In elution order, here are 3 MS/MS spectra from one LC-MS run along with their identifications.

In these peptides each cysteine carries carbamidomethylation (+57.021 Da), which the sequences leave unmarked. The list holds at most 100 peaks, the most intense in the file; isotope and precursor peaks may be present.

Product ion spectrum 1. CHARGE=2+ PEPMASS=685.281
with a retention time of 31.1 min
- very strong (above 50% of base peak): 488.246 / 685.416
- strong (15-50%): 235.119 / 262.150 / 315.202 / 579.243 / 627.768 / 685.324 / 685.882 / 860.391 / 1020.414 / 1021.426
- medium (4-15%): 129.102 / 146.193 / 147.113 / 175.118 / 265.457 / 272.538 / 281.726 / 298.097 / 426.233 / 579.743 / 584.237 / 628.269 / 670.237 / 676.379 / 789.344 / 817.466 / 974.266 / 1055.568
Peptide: DPHCAWDPESR
Confidence: secure, 99%
PTMs: only the fixed ones
Source protein: Semaphorin-4A (SEMA4A, Q9H3S1)
Measured neutral mass: 1368.547 Da
Fragment annotation: y4 = 488.25, y8 = 1020.41, y9^2 = 579.24, y7 = 860.39, y8 isotope = 1021.43, y10^2 = 627.77, y2 = 262.15, int. PH = 235.12, y10^2 isotope = 628.27, y9^2 isotope = 579.74, y6 = 789.34, y1 = 175.12, int. HC = 298.10

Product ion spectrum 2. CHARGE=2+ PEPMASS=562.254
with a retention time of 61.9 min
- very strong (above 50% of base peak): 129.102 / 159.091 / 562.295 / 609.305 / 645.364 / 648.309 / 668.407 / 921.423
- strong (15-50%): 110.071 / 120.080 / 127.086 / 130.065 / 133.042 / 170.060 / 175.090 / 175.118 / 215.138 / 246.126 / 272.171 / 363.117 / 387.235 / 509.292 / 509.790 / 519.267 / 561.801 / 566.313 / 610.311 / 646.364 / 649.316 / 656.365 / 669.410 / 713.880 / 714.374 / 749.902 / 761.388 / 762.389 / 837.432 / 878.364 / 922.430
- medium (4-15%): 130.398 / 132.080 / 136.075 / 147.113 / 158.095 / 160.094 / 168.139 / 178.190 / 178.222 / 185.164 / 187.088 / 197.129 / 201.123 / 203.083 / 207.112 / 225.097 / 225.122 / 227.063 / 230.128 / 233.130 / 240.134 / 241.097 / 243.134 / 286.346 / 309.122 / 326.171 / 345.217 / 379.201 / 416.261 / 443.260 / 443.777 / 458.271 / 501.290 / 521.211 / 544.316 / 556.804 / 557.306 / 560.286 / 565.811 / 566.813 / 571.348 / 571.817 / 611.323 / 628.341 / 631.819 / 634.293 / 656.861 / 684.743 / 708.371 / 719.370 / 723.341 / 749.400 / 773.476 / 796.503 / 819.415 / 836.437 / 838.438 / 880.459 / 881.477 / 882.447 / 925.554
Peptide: AMCIESWAR
Confidence: secure, 99%
PTMs: only the fixed ones
Source protein: GPI ethanolamine phosphate transferase 3, catalytic subunit (PIGO, Q8TEQ8)
Measured neutral mass: 1122.493 Da
Fragment annotation: immonium W = 159.09, y7 = 921.42, y5 = 648.31, y6 = 761.39, y1 = 175.12, a2 = 175.09, immonium C(cam) = 133.04, y4 = 519.27, y5 isotope = 649.32, y6 isotope = 762.39, y7 isotope = 922.43, b3 = 363.12, b7 = 878.36, y1-NH3 = 158.10, b2 = 203.08, immonium W isotope = 160.09

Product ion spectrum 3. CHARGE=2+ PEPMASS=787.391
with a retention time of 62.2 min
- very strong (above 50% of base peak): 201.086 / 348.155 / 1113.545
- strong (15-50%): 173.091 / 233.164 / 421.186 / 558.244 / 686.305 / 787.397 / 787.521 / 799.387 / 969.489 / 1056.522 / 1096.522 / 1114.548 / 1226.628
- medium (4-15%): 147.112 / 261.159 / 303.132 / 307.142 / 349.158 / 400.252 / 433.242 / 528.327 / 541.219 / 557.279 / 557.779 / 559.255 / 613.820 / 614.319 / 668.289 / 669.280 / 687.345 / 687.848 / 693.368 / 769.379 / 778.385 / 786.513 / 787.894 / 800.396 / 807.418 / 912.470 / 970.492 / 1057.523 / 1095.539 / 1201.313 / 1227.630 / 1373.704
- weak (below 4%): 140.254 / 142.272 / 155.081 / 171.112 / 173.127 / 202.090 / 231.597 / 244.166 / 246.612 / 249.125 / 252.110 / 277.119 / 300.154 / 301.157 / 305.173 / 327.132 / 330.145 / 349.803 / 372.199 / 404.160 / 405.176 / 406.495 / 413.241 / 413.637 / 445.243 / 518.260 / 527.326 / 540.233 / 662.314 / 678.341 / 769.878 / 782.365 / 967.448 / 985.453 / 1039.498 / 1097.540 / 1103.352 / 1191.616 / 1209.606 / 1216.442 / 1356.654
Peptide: AEFLGSGLLQHNCK
Confidence: secure, 99%
PTMs: only the fixed ones
Source protein: Long-chain-fatty-acid--CoA ligase 6 (ACSL6, Q9UKU0)
Measured neutral mass: 1572.767 Da
Fragment annotation: y10 = 1113.55, b2 = 201.09, b3 = 348.16, y10 isotope = 1114.55, prec^2 = 787.40, y4 = 558.24, y8 = 969.49, y6 = 799.39, y11 = 1226.63, y9 = 1056.52, a2 = 173.09, int. FL-CO = 233.16, y3 = 421.19, y5 = 686.31, y10-NH3 = 1096.52, prec^2 isotope = 787.89, y12^2 = 687.35, y5-NH3 = 669.28, y11^2 = 613.82, y11 isotope = 1227.63, y2 = 307.14, y10^2 = 557.28, y10-H2O = 1095.54, y7 = 912.47, y8 isotope = 970.49, y9 isotope = 1057.52, y6 isotope = 800.40, y12^2 isotope = 687.85, y12 = 1373.70, y10^2 isotope = 557.78, int. FL = 261.16, y4-NH3 = 541.22, b3 isotope = 349.16, y1 = 147.11, y11^2 isotope = 614.32, prec-H2O^2 = 778.39, int. HN = 252.11, y12-H2O^2 = 678.34, y11-NH3 = 1209.61, y9-NH3 = 1039.50, b3-H2O = 330.15, int. EF = 277.12, b7 = 662.31, y6-NH3 = 782.37, y3-NH3 = 404.16, y4-H2O = 540.23, b2 isotope = 202.09, b5 = 518.26, int. EF-CO = 249.13, int. LG = 171.11

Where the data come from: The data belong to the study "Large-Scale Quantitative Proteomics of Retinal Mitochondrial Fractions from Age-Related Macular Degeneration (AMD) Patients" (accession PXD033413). Sampled organism(s): Homo sapiens. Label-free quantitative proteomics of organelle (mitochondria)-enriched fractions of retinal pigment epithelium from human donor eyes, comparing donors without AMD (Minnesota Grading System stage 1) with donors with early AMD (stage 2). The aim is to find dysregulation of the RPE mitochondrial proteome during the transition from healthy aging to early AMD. Experimental condition: material: retinal pigment epithelium, organelle-enriched fraction; clinical group: no AMD (Minnesota Grading System stage 1). The protease here was trypsin. Source instrument: Orbitrap Fusion Lumos.